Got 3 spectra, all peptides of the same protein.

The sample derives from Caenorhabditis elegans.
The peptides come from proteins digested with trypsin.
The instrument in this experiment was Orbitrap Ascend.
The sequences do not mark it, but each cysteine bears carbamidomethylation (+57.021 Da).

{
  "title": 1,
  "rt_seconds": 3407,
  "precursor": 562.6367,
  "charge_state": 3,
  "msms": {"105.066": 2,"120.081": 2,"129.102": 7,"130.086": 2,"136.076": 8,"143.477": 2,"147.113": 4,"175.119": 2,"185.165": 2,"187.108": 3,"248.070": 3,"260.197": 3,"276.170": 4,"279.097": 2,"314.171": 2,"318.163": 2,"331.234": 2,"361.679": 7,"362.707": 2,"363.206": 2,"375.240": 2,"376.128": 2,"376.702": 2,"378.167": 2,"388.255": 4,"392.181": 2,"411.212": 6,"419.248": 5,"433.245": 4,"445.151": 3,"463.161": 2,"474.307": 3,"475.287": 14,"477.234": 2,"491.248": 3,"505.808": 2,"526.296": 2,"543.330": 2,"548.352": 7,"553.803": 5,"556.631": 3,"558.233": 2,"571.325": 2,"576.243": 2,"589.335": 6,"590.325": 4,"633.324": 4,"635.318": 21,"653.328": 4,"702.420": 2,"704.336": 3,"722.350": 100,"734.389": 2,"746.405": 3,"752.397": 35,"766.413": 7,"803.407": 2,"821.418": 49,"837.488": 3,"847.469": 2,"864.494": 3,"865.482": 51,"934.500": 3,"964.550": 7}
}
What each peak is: 147.113 is y1 +K | 260.197 is y2 +L | 331.234 is y3 +A | 388.255 is y4 +G | 475.287 is y5 +S | 635.318 is y6 +C | 318.163 is y6²⁺ | 722.350 is y7 +S | 361.679 is y7²⁺ | 821.418 is y8 +V | 411.212 is y8²⁺ | 934.500 is y9 +L | 276.170 is b2 +FK | 375.240 is b3 +V | 474.307 is b4 +V | 589.335 is b5 +D | 752.397 is b6 +Y | 376.702 is b6²⁺ | 865.482 is b7 +L | 433.245 is b7²⁺ | 964.550 is b8 +V | 526.296 is b9²⁺ +S | 129.102 is y1-H2O | 130.086 is y1-NH3 | 704.336 is y7-H2O | 803.407 is y8-H2O | 571.325 is b5-H2O | 734.389 is b6-H2O | 847.469 is b7-H2O | 837.488 is a7 | 556.631 is precursor-H2O³⁺ | 187.108 is int VS | 248.070 is int SC | 279.097 is int DY | 314.171 is int VVD | 376.128 is int CSGA | 378.167 is int VDY | 392.181 is int DYL | 477.234 is int VVDY | 491.248 is int VDYL | 120.081 is imm F | 136.076 is imm Y
Proposed sequence: FKVVDYLVSCSGALK
Posterior probability: 99%

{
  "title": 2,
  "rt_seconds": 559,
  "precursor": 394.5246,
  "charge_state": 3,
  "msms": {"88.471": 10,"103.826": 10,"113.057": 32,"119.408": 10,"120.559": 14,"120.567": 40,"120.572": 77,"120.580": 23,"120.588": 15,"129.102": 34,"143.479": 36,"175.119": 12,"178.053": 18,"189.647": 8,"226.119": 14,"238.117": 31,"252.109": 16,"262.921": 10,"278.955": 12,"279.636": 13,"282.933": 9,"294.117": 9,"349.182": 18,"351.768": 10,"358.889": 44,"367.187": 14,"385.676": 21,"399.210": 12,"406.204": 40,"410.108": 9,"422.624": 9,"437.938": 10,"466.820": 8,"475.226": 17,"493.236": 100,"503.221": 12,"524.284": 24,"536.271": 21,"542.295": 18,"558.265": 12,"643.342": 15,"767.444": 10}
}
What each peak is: 175.119 is y1 +R | 349.182 is y3 +SS | 406.204 is y4 +G | 493.236 is y5 +S | 542.295 is b5 | 475.226 is y5-H2O | 238.117 is y5-H2O²⁺ | 226.119 is b2-NH3 | 524.284 is b5-H2O
Proposed sequence: KNPTTM(ox)SGSSR
Posterior probability: 99%

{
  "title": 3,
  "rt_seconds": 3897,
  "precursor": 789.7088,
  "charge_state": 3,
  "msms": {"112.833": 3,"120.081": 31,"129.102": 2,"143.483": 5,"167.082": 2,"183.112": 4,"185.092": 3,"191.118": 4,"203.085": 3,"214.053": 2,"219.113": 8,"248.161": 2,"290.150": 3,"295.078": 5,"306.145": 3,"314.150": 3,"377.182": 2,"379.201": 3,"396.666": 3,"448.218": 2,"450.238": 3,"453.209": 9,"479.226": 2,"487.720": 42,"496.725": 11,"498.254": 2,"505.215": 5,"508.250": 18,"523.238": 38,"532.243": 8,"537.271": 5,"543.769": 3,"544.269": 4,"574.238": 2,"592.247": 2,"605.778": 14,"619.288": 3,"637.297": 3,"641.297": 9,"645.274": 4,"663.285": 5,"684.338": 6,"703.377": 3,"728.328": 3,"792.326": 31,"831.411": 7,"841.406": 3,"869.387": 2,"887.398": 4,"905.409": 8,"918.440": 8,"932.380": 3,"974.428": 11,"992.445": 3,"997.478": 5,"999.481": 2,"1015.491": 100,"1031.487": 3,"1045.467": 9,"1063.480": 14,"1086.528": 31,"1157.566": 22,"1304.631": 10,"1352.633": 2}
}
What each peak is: 248.161 is y2 +TK | 379.201 is y3 +M | 450.238 is y4 +A | 537.271 is y5 +S | 684.338 is y6 +F | 831.411 is y7 +F | 918.440 is y8 +S | 1015.491 is y9 +P | 508.250 is y9²⁺ | 1086.528 is y10 +A | 543.769 is y10²⁺ | 1157.566 is y11 +A | 1304.631 is y12 +F | 295.078 is b2 +M(ox)M(ox) | 505.215 is b4 +PL | 592.247 is b5 +S | 663.285 is b6 +A | 792.326 is b7 +E | 905.409 is b8 +I | 992.445 is b9 +S | 1063.480 is b10 +A | 1352.633 is b13 +FAA | 129.102 is y1-H2O | 997.478 is y9-H2O | 574.238 is b5-H2O | 645.274 is b6-H2O | 728.328 is b7-CH4SO | 887.398 is b8-H2O | 974.428 is b9-H2O | 999.481 is b10-CH4SO | 1045.467 is b10-H2O | 167.082 is int PS-H2O | 185.092 is int PS | 191.118 is int AF-CO | 203.085 is int AM | 219.113 is int AF | 290.150 is int AFA | 306.145 is int SAF | 377.182 is int SAFA | 479.226 is int PSFF | 498.254 is int PLSAE | 637.297 is int PSFFSA | 120.081 is imm F | 544.269 is y10²⁺ isotope
Proposed sequence: M(ox)M(ox)PLSAEISAFAAPSFFSAMTK
Posterior probability: 99%

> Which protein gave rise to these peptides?
Condensin complex subunit 1 (dpy-28, Q9U2M1).

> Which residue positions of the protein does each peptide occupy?
FKVVDYLVSCSGALK (107-121), MMPLSAEISAFAAPSFFSAMTK (1152-1173), KNPTTMSGSSR (1430-1440).

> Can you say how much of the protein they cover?
3% of the protein: 48 of 1499 residues.